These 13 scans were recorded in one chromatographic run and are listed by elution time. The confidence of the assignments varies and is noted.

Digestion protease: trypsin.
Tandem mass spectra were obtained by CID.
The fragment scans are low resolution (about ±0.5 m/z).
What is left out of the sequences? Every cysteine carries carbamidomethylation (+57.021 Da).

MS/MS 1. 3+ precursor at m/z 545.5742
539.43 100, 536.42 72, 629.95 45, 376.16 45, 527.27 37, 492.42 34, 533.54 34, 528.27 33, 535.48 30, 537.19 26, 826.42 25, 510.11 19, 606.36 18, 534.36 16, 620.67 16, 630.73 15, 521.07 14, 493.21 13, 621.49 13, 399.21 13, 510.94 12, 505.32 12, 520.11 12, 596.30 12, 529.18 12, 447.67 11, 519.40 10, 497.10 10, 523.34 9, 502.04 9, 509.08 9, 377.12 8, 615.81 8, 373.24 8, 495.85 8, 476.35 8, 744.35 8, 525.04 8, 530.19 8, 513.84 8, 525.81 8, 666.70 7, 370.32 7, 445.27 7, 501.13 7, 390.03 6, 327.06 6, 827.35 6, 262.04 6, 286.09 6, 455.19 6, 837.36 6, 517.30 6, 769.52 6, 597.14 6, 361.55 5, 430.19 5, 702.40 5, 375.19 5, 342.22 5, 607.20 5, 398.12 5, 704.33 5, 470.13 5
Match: KTEEEGYGGSGYGSGR as its M+1 isotope (near certain, 99%)
Ions assigned: y4 at 376.16, y6 at 596.30, y9^2+ at 399.21, b7 at 837.36, b8^2+ at 447.67, b9^2+ at 476.35, b10^2+ at 520.11, b12^2+ at 629.95, y4 M+1 at 377.12, y6 M+1 at 597.14

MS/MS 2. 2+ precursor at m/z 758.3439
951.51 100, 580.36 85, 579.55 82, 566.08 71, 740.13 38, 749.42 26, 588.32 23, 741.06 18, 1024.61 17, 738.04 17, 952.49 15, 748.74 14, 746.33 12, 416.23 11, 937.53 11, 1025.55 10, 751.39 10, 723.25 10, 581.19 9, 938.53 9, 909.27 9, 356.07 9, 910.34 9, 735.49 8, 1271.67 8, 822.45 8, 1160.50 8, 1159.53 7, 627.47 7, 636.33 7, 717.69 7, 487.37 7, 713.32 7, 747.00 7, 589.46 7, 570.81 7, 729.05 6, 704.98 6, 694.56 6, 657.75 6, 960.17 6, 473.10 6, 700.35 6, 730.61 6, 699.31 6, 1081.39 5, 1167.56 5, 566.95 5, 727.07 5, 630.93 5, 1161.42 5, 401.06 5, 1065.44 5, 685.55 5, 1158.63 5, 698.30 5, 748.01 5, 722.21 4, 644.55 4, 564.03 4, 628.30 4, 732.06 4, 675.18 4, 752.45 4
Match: ENSCSDAYTAGLVK as its M+1 isotope (near certain, 99%)
Ions assigned: y4 at 416.23, y5 at 487.37, y6 at 588.32, y7 at 751.39, y8 at 822.45, y9 at 937.53, y10 at 1024.61, y12 at 1271.67, y12^2+ at 636.33, y11-NH3 at 1167.56, b4-H2O at 473.10, b6-H2O at 675.18, b7-H2O at 746.33, b8-H2O at 909.27, b10-H2O at 1081.39, precursor-H2O^2+ at 748.74, y6 M+1 at 589.46, y7 M+1 at 752.45, y10 M+1 at 1025.55

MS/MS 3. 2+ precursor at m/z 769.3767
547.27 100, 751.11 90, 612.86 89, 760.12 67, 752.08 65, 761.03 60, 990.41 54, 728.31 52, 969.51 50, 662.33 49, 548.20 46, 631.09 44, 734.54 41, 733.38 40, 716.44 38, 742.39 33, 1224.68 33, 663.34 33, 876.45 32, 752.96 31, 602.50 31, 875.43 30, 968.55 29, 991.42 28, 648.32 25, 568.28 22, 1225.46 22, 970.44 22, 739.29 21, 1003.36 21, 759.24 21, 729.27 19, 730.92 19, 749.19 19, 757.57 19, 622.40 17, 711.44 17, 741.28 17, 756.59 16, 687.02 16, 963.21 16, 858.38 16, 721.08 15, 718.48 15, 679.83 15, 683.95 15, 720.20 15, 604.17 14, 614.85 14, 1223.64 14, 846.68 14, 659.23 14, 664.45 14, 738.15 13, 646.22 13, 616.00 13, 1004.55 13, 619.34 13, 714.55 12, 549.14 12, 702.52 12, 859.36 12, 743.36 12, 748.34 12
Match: YLQENQVDPQFR as its M+1 isotope (near certain, 99%)
Ions assigned: y4 at 547.27, y5 at 662.33, y8 at 1003.36, y10^2+ at 631.09, b5 at 648.32, b7 at 875.43, b8 at 990.41, b7-NH3 at 858.38, precursor-H2O^2+ at 760.12, y4 M+1 at 548.20, b8 M+1 at 991.42, y8 M+1 at 1004.55

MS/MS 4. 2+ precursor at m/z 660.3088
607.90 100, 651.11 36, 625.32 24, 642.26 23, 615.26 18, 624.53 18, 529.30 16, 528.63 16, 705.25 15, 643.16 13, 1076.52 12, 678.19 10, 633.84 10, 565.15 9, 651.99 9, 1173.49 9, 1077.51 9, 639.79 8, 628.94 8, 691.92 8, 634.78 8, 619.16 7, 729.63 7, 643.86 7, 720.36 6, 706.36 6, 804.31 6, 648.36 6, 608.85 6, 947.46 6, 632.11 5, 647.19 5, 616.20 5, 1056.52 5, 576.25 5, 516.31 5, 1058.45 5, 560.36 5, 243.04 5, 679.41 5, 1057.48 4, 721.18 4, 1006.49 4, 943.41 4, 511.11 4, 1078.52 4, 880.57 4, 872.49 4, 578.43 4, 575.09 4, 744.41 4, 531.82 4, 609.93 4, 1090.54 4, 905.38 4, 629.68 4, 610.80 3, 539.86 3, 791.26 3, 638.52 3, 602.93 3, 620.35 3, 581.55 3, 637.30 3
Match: EAPAFVEQATEQ (near certain, 99%)
Ions assigned: y5 at 576.25, y6 at 705.25, y7 at 804.31, b5 at 516.31, b6 at 615.26, b7 at 744.41, b8 at 872.49, b9 at 943.41, b11 at 1173.49, precursor-H2O^2+ at 651.11, b6 M+1 at 616.20, y6 M+1 at 706.36

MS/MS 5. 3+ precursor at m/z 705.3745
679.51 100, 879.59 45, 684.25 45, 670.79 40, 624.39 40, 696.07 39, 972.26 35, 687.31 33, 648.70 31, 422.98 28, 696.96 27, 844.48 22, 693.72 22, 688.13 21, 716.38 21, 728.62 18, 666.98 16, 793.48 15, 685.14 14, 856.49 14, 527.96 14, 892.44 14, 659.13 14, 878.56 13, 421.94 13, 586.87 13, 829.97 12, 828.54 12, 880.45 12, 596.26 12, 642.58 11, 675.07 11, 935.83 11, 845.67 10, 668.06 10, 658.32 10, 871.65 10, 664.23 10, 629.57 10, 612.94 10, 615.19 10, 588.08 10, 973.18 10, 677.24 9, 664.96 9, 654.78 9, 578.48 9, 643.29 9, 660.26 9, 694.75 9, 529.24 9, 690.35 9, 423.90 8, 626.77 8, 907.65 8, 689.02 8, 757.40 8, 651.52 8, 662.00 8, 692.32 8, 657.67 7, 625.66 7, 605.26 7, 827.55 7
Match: VAPNYHLYTPAEVEAVIAR as its M+1 isotope (very likely, 95%)
Ions assigned: y5 at 529.24, y6 at 658.32, y7 at 757.40, y10^2+ at 527.96, y11^2+ at 578.48, y13^2+ at 716.38, y17^2+ at 972.26, y17^3+ at 648.70, b13^2+ at 728.62, b15^2+ at 828.54, b11-H2O^2+ at 605.26

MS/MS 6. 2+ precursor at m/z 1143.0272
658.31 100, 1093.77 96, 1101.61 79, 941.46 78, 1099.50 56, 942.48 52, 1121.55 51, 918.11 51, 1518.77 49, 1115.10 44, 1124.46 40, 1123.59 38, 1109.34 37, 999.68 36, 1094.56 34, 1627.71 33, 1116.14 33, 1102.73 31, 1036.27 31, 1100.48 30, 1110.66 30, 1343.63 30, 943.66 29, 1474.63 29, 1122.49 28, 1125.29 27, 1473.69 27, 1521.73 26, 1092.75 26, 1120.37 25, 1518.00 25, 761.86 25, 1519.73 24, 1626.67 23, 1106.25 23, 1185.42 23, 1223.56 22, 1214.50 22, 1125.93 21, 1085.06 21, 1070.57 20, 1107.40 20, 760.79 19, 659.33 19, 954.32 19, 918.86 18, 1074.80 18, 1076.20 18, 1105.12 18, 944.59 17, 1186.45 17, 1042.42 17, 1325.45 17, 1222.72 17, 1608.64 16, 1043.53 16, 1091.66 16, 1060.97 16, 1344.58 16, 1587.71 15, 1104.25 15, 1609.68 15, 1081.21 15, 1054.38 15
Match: VPEEGWIMQDGTPWPGNNTR as its M+1 isotope (very likely, 90%)
Ions assigned: y6 at 658.31, y8 at 941.46, y9 at 1042.42, y10 at 1099.50, y11 at 1214.50, y13 at 1473.69, b9 at 1070.57, b10 at 1185.42, b12 at 1343.63, b14 at 1626.67, b14-H2O at 1608.64, y6 M+1 at 659.33, y10 M+1 at 1100.48, b10 M+1 at 1186.45, b12 M+1 at 1344.58, y13 M+1 at 1474.63

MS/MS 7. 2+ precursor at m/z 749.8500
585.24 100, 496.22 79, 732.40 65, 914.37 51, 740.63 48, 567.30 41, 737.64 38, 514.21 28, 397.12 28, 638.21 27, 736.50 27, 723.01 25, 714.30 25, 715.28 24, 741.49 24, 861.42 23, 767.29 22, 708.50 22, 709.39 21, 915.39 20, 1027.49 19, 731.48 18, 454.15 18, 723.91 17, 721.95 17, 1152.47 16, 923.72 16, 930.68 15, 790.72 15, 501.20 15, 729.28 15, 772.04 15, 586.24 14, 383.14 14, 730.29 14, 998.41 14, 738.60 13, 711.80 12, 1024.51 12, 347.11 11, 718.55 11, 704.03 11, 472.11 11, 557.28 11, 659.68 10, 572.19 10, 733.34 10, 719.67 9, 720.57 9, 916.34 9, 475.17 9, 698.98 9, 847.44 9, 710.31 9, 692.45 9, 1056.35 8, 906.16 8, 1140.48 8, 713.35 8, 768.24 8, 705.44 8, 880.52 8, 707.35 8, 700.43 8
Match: GDWLLFEYQN[+0.9840]GR (very likely, 95%)
Ions assigned: y3 at 347.11, y4 at 475.17, y5 at 638.21, y6 at 767.29, y7 at 914.37, y8 at 1027.49, y8^2+ at 514.21, y9 at 1140.48, b4 at 472.11, b5 at 585.24, b6 at 732.40, b7 at 861.42, b8 at 1024.51, b9 at 1152.47, b4-H2O at 454.15, b5-H2O at 567.30, b6-H2O at 714.30, a5 at 557.28, precursor-H2O^2+ at 740.63, b5 M+1 at 586.24, b6 M+1 at 733.34, y6 M+1 at 768.24, y7 M+1 at 915.39

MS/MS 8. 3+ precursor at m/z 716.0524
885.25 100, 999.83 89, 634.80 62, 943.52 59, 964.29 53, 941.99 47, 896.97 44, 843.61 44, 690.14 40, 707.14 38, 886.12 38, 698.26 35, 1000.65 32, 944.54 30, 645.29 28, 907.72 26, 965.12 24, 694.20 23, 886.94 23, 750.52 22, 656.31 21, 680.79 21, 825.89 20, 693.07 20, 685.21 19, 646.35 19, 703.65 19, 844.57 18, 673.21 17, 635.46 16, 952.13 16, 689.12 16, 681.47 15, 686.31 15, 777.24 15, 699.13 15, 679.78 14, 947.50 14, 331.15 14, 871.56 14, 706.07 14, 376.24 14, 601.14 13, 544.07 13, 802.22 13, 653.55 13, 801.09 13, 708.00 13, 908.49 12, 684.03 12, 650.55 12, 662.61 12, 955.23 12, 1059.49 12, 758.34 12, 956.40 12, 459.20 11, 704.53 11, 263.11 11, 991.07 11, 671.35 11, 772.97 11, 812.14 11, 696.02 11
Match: VYLPAGIESGVDGQIWQLAK as its M+2 isotope (near certain, 98%)
Ions assigned: y3 at 331.15, y4 at 459.20, y5 at 645.29, y6 at 758.34, y8 at 943.52, y15^2+ at 801.09, y17^2+ at 885.25, y18^2+ at 941.99, b2 at 263.11, b3 at 376.24, b15^2+ at 750.52, b17^2+ at 907.72, b18^2+ at 964.29, b19^2+ at 999.83, b11^2+ or b5 at 544.07, b6 or b12^2+ at 601.14, b16^2+ or b8 at 843.61, y8 M+1 at 944.54

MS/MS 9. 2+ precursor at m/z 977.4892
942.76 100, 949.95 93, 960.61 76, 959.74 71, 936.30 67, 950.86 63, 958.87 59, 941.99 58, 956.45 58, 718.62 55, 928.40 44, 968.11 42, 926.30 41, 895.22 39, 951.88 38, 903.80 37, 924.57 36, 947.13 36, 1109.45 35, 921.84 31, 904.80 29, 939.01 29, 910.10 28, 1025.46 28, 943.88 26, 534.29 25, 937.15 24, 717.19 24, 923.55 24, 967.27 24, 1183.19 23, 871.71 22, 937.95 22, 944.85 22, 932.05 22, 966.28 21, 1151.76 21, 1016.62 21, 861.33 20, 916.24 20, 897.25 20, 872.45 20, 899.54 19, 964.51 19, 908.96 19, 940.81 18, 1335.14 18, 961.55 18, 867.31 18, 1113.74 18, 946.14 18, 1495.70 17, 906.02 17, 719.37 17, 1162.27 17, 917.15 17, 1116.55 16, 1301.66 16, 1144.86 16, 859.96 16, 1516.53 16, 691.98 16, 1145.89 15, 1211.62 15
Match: HTDALDAITSYLGIGSYR as its M+1 isotope (toss-up, 40%)
Ions assigned: y8 at 928.40, y10 at 1116.55, b10 at 1025.46, b12 at 1301.66, y11-H2O at 1211.62, precursor-H2O^2+ at 968.11

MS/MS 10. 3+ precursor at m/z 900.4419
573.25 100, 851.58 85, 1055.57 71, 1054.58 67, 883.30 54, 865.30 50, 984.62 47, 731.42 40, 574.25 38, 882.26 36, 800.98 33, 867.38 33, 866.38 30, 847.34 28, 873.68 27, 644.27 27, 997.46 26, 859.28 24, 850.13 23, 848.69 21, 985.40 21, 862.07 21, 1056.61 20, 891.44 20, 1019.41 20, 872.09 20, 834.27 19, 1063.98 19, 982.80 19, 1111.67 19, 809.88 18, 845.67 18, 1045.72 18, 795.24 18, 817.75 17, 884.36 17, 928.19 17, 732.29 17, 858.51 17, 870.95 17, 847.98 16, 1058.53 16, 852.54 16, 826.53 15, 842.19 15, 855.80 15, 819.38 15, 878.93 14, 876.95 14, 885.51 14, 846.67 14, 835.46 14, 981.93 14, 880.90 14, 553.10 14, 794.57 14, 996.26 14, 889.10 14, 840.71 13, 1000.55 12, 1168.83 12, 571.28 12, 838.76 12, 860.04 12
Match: SITSTVFFNPGPDDGYVGISAPFPGR as its M+1 isotope (very likely, 90%)
Ions assigned: y5 at 573.25, y6 at 644.27, y7 at 731.42, y10 at 1000.55, y17^2+ at 851.58, y19^2+ at 981.93, y20^2+ at 1055.57, b8 at 883.30, b9 at 997.46, b19^2+ at 984.62, b6-H2O at 571.28, b21-H2O^2+ at 1054.58, y5 M+1 at 574.25, y7 M+1 at 732.29

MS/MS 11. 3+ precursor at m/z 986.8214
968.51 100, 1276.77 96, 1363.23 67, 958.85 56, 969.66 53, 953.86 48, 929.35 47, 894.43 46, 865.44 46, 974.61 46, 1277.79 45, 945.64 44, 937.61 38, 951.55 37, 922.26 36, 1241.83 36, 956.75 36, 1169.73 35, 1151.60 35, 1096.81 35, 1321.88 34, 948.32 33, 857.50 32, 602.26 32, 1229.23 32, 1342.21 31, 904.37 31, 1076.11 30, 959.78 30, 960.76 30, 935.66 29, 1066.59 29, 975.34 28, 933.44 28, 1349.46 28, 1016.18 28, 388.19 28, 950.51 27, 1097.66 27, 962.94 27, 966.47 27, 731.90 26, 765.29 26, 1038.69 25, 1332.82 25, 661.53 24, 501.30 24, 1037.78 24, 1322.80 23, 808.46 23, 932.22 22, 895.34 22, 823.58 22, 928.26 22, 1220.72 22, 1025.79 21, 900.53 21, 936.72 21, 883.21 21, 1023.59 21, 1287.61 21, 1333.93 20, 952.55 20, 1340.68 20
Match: IFNTPNVAAEETWYGIEQEYTLLQK as its M+1 isotope (very likely, 90%); alternatively IFNTPNVAAEETWYGIEQ[+0.9840]EYTLLQK (long shot, 5%)
Ions assigned (top candidate): y3 at 388.19, y4 at 501.30, y5 at 602.26, y6 at 765.29, y7 at 894.43, y9 at 1151.60, y11 at 1321.88, y11^2+ at 661.53, y21^2+ at 1241.83, y23^2+ at 1349.46, b8 at 857.50, b12 at 1287.61, b16^2+ at 904.37, b17^2+ at 968.51, b21^2+ at 1229.23, b23^2+ at 1342.21, b18-H2O^2+ at 1023.59, b20-H2O^2+ at 1169.73, b22-H2O^2+ at 1276.77, a9 at 900.53, y7 M+1 at 895.34, y11 M+1 at 1322.80

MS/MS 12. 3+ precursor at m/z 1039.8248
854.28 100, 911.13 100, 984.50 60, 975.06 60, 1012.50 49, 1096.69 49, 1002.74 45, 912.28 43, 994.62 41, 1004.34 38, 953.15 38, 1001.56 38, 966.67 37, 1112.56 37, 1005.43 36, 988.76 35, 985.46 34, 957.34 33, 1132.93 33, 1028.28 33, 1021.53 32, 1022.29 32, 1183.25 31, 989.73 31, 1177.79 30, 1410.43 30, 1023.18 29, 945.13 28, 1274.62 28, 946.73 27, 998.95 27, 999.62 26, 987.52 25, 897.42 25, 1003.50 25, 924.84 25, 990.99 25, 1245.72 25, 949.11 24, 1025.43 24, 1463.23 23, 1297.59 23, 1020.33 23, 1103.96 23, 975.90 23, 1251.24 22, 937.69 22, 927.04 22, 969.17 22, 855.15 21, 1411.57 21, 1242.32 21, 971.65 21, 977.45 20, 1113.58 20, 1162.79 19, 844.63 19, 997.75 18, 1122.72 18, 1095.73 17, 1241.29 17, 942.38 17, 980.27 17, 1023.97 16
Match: ENADDAFYELQNPQQQIQSYVFDVVR as its M+1 isotope (very likely, 85%)
Ions assigned: y7 at 897.42, y8 at 984.50, y9 at 1112.56, y14^2+ at 854.28, y15^2+ at 911.13, y16^2+ at 975.06, y19^2+ at 1177.79, y20^2+ at 1251.24, b12 at 1410.43, b16^2+ at 946.73, b20-H2O^2+ at 1183.25, y8 M+1 at 985.46, y9 M+1 at 1113.58, b12 M+1 at 1411.57

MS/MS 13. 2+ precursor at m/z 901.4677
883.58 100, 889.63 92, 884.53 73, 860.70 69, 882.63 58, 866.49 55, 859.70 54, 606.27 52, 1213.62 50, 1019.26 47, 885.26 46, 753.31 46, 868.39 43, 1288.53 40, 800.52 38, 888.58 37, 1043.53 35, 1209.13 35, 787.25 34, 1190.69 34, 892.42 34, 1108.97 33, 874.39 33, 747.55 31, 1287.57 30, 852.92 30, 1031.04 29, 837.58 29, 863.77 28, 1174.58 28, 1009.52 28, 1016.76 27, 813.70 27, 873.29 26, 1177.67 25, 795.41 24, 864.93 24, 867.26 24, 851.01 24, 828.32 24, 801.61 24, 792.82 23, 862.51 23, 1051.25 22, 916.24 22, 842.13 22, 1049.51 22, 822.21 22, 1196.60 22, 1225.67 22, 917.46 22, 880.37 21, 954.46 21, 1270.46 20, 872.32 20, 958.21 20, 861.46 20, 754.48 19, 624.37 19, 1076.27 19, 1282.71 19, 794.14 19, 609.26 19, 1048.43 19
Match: SLVTIIEEYFSTGDVK as its M+1 isotope (very likely, 90%)
Ions assigned: y6 at 606.27, y7 at 753.31, y8 at 916.24, y10 at 1174.58, y11 at 1287.57, b8 at 885.26, b9 at 1048.43, b11 at 1282.71, b6-H2O at 609.26, y7 M+1 at 754.48